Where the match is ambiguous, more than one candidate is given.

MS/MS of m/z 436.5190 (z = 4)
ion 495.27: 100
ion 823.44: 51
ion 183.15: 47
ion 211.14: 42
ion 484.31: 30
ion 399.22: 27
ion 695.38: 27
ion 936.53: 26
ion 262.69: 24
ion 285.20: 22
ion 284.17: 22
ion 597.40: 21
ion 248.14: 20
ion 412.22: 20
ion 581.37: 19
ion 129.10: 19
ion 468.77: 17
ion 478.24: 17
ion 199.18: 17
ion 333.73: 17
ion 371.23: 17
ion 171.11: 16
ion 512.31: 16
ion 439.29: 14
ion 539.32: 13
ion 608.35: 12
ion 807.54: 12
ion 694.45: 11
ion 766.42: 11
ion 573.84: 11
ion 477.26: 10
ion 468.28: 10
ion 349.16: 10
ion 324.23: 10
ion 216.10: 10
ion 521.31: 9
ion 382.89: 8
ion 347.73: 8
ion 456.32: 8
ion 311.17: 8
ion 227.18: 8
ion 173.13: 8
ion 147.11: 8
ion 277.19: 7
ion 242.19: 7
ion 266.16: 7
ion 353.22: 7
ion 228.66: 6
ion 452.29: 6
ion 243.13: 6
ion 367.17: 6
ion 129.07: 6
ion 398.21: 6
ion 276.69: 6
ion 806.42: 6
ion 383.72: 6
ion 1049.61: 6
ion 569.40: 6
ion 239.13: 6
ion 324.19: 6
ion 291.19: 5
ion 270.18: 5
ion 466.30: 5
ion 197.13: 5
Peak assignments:
147.11 y1 +K
284.17 y2 +H
398.21 y3 +N
495.27 y4 +P
248.14 y4²⁺
608.35 y5 +L
695.38 y6 +S
766.42 y7 +A
383.72 y7²⁺
823.44 y8 +G
412.22 y8²⁺
936.53 y9 +L
468.77 y9²⁺
1049.61 y10 +L
573.84 y11²⁺ +P
382.89 y11³⁺
242.19 b2 +IK
371.23 b3 +E
484.31 b4 +L
597.40 b5 +L
694.45 b6 +P
347.73 b6²⁺
807.54 b7 +L
129.10 y1-H2O
266.16 y2-H2O
477.26 y4-H2O
478.24 y4-NH3
806.42 y8-NH3
353.22 b3-H2O
466.30 b4-H2O
456.32 a4
569.40 a5
129.07 int. GA
171.11 int. LG
183.15 int. LP-CO
199.18 int. LL-CO
211.14 int. LP
216.10 int. GAS
227.18 int. LL
243.13 int. EL
324.23 int. LLP
349.16 int. PNH
452.29 int. PLLGA
539.32 int. PLLGAS
Best candidate: IKELLPLLGASLPNHK 0.99
Modified residues: none
Chemical formula: C81H139N21O21
Calculated monoisotopic mass: 1742.0454 Da
Mass error: +0.8 ppm
Intensity explained: 76%
Bond coverage: 14 of 15
From protein: Uncharacterized protein (GPY51_18695, A0A6L9JNE2)
Protein positions: 164-179
Measured neutral mass: 1742.047 Da
Order not shown by the fragments: I1-K2

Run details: Material from Photorhabdus laumondii was analysed. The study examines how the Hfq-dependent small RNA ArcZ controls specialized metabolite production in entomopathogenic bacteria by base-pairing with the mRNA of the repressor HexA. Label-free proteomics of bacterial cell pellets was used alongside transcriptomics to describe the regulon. Proteolysis: trypsin. MS instrument: Q Exactive.